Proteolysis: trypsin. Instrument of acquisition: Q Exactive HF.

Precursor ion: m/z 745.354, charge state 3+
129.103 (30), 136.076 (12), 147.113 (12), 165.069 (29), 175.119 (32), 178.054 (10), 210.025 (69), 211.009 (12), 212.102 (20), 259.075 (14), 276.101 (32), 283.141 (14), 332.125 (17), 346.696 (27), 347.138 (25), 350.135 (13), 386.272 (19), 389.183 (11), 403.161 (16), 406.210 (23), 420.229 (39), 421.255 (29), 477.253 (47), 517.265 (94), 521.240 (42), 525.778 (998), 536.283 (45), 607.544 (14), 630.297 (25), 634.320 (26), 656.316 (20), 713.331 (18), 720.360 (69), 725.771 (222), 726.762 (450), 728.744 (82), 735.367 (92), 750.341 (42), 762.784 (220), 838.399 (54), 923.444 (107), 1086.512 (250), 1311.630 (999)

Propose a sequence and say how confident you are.
M(+15.99)QADSFVKPQYSTTIDC(+57.02)VK [very strong]

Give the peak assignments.
147.113 [y1]; 406.210 [y3]; 521.240 [y4]; 634.320 [y5]; 735.367 [y6]; 1086.512 [y9]; 1311.630 [y11]; 720.360 [y12²⁺]; 276.101 [b2]; 347.138 [b3]; 923.444 [b8]; 656.316 [b11²⁺]; 750.341 [b13²⁺]; 129.103 [y1-H2O]; 389.183 [y3-NH3]; 212.102 [b2-CH4SO]; 259.075 [b2-NH3]; 283.141 [b3-CH4SO]; 332.125 [int. DSF-H2O]; 350.135 [int. DSF]; 136.076 [immonium Y]

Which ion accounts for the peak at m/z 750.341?
m/z 750.341 is identified as b13²⁺, representing the first 13 residues (MQADSFVKPQYST), charge 2+.